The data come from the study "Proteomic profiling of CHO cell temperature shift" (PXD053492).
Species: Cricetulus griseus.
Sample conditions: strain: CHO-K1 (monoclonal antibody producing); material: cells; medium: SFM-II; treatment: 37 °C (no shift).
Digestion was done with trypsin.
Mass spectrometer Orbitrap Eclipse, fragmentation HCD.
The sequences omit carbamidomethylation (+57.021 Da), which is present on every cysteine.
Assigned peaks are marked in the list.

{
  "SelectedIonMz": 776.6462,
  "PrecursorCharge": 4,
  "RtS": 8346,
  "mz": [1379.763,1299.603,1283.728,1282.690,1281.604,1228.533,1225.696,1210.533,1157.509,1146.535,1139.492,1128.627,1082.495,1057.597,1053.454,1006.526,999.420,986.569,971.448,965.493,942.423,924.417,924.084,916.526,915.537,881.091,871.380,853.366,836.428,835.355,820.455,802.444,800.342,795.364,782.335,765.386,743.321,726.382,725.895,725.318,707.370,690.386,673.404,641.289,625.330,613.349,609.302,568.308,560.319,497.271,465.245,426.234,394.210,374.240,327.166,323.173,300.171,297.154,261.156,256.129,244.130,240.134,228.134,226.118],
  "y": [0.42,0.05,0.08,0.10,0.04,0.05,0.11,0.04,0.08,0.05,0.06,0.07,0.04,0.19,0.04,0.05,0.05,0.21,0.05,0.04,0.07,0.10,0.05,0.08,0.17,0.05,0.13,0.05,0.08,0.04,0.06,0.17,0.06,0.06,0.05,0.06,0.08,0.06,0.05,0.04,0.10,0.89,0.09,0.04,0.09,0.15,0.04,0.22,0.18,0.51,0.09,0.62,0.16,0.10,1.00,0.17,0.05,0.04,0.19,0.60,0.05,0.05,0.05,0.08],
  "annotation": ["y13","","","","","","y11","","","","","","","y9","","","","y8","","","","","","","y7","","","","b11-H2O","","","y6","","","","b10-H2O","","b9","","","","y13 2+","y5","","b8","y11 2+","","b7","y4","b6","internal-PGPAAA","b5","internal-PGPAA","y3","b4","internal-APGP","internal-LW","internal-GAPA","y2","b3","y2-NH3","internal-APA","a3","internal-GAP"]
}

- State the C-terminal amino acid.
  The residue is lysine (K).

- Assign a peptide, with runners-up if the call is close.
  {"[Acetyl]-AAAAVAAGTGAPAGTESAEGAPGPAAALELWLNK": "99%"}